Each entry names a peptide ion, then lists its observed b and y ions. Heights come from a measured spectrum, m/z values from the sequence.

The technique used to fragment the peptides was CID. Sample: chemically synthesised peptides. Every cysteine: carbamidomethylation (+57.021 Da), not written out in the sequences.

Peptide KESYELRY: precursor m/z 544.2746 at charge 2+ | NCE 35
BEGIN PEAKS
258.145/7% [b2]
338.182/7% [y2]
345.177/2% [b3]
451.266/49% [y3]
453.738/32% [b7²⁺]
508.240/3% [b4]
580.309/12% [y4]
637.283/18% [b5]
743.372/15% [y5]
750.367/3% [b6]
830.404/100% [y6]
959.447/100% [y7]
END PEAKS

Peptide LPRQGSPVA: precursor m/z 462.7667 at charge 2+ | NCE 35
BEGIN PEAKS
211.144/1% [b2]
286.176/17% [y3]
367.245/3% [b3]
368.709/28% [b7²⁺]
373.208/2% [y4]
406.225/11% [y8²⁺]
418.243/100% [b8²⁺]
430.230/2% [y5]
495.304/2% [b4]
552.325/1% [b5]
639.357/25% [b6]
714.389/2% [y7]
811.442/2% [y8]
835.478/1% [b8]
END PEAKS

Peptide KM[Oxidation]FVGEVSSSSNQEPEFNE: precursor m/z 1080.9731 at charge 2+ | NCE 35
BEGIN PEAKS
409.172/5% [y3]
522.274/5% [b4]
579.296/1% [b5]
635.267/71% [y5]
708.339/8% [b6]
764.310/10% [y6]
807.407/26% [b7]
812.370/1% [b15²⁺]
876.891/5% [b16²⁺]
892.368/4% [y7]
894.439/13% [b8]
950.425/13% [b17²⁺]
981.471/11% [b9]
1006.411/9% [y8]
1007.447/27% [b18²⁺]
1068.503/5% [b10]
1093.443/3% [y9]
1155.535/6% [b11]
1180.475/8% [y10]
1267.507/9% [y11]
1269.578/9% [b12]
1354.539/21% [y12]
1397.637/24% [b13]
1453.608/6% [y13]
1526.679/100% [b14]
1639.672/8% [y15]
1738.740/1% [y16]
1752.775/6% [b16]
1885.809/2% [y17]
1899.843/3% [b17]
END PEAKS

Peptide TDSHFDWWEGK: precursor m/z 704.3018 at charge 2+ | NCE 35
BEGIN PEAKS
204.134/4% [y2]
333.177/7% [y3]
441.173/11% [b4]
519.256/14% [y4]
552.749/24% [y8²⁺]
588.241/16% [b5]
596.265/100% [y9²⁺]
602.738/1% [b9²⁺]
653.778/6% [y10²⁺]
820.362/27% [y6]
889.348/9% [b7]
967.431/50% [y7]
1075.427/10% [b8]
1104.490/5% [y8]
1191.522/4% [y9]
1204.469/19% [b9]
1261.491/4% [b10]
END PEAKS

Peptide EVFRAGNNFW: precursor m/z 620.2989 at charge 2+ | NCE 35
BEGIN PEAKS
205.097/44% [y1]
229.118/6% [b2]
330.677/1% [b6²⁺]
352.166/32% [y2]
376.187/6% [b3]
432.709/5% [y7²⁺]
444.720/4% [b8²⁺]
466.208/10% [y3]
506.243/11% [y8²⁺]
518.254/68% [b9²⁺]
532.288/18% [b4]
580.251/8% [y4]
603.325/39% [b5]
637.273/8% [y5]
660.346/10% [b6]
708.310/22% [y6]
774.389/10% [b7]
864.411/21% [y7]
888.432/29% [b8]
1011.480/26% [y8]
1035.501/100% [b9]
END PEAKS

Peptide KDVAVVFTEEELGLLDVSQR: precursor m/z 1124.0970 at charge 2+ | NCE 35
BEGIN PEAKS
343.198/5% [b3]
390.210/15% [y3]
414.235/5% [b4]
489.278/30% [y4]
513.303/19% [b5]
604.305/29% [y5]
612.372/20% [b6]
624.311/1% [b11²⁺]
629.836/1% [y11²⁺]
680.853/2% [b12²⁺]
709.364/1% [b13²⁺]
717.389/37% [y6]
759.440/21% [b7]
765.906/2% [b14²⁺]
822.448/2% [b15²⁺]
830.473/26% [y7]
860.488/14% [b8]
867.949/2% [y15²⁺]
879.962/3% [b16²⁺]
887.495/100% [y8]
917.483/2% [y16²⁺]
929.496/3% [b17²⁺]
953.002/2% [y17²⁺]
989.530/53% [b9]
1000.579/43% [y9]
1002.536/3% [y18²⁺]
1037.041/5% [b19²⁺]
1129.621/13% [y10]
1247.615/23% [b11]
1258.664/43% [y11]
1360.699/53% [b12]
1387.706/33% [y12]
1417.721/16% [b13]
1488.754/61% [y13]
1530.805/28% [b14]
1635.822/87% [y14]
1643.889/28% [b15]
1734.891/52% [y15]
1758.916/19% [b16]
1833.959/10% [y16]
1857.984/19% [b17]
1904.996/6% [y17]
1945.016/2% [b18]
END PEAKS

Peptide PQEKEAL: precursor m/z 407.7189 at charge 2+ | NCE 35
BEGIN PEAKS
132.102/17% [y1]
203.139/17% [y2]
226.119/54% [b2]
306.653/11% [b5²⁺]
332.182/4% [y3]
342.172/98% [b6²⁺]
355.161/24% [b3]
359.193/7% [y6²⁺]
460.277/17% [y4]
483.256/15% [b4]
589.319/100% [y5]
612.299/15% [b5]
683.336/33% [b6]
717.378/35% [y6]
END PEAKS

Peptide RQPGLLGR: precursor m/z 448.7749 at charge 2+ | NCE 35
BEGIN PEAKS
175.119/18% [y1]
232.140/5% [y2]
258.169/1% [y5²⁺]
276.666/2% [b5²⁺]
285.167/22% [b2]
306.695/2% [y6²⁺]
333.208/1% [b6²⁺]
345.224/6% [y3]
361.719/6% [b7²⁺]
439.241/46% [b4]
458.309/5% [y4]
515.330/6% [y5]
552.325/33% [b5]
612.383/100% [y6]
665.409/40% [b6]
722.431/47% [b7]
740.441/62% [y7]
END PEAKS

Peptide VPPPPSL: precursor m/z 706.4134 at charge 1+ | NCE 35
BEGIN PEAKS
316.187/2% [y3]
413.239/5% [y4]
510.292/100% [y5]
575.319/2% [b6]
607.345/5% [y6]
END PEAKS

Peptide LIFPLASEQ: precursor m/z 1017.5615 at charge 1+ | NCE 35
BEGIN PEAKS
434.188/4% [y4]
471.297/2% [b4]
584.381/4% [b5]
644.325/100% [y6]
655.418/32% [b6]
742.450/15% [b7]
791.393/88% [y7]
871.492/68% [b8]
904.477/3% [y8]
END PEAKS

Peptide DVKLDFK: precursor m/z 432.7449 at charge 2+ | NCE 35
BEGIN PEAKS
147.113/6% [y1]
215.103/4% [b2]
228.644/2% [b4²⁺]
286.158/3% [b5²⁺]
294.181/89% [y2]
325.697/7% [y5²⁺]
343.198/3% [b3]
359.692/1% [b6²⁺]
375.231/55% [y6²⁺]
409.208/5% [y3]
456.282/13% [b4]
522.292/13% [y4]
571.309/100% [b5]
650.387/16% [y5]
718.377/4% [b6]
END PEAKS

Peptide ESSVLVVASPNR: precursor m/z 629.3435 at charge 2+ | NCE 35
BEGIN PEAKS
304.114/2% [b3]
386.215/31% [y3]
403.182/4% [b4]
428.256/1% [y8²⁺]
473.247/100% [y4]
477.790/1% [y9²⁺]
516.266/12% [b5]
521.306/2% [y10²⁺]
544.284/47% [y5]
564.822/5% [y11²⁺]
615.335/15% [b6]
643.352/55% [y6]
714.403/14% [b7]
742.421/29% [y7]
785.440/45% [b8]
855.505/24% [y8]
872.472/15% [b9]
954.573/3% [y9]
969.525/1% [b10]
1041.605/2% [y10]
1083.568/5% [b11]
END PEAKS